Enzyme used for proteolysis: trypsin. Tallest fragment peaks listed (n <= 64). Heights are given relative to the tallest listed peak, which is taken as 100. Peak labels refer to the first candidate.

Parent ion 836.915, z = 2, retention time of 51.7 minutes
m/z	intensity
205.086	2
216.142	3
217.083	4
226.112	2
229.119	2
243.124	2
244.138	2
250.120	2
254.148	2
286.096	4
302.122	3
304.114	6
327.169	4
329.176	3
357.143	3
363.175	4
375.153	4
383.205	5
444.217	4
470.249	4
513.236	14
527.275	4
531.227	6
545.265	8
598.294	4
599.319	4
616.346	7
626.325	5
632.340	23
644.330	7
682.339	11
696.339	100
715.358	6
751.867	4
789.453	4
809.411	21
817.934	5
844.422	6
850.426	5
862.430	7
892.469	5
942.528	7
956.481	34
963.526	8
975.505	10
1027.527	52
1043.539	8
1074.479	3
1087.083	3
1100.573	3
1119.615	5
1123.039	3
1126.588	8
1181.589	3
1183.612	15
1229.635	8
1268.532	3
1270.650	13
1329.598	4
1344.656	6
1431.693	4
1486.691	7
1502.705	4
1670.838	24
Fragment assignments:
y5 682.339
y8 +TFL 1043.539
y9 +W 1229.635
y10 +D 1344.656
y11 +S 1431.693
y12 +A 1502.705
y12++ 751.867
b4 329.176
b5 +D 444.217
y4-H2O 527.275
Potential peptides:
  VAASDWTFLHC[Carbamidomethyl]LPR (0.90)
Mods: carbamidomethylation on C11
Share of listed intensity explained: 10%
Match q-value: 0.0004
Measured neutral mass: 1671.815 Da
Stretches of unproven order: V1-A2, T7-L9, H10-R14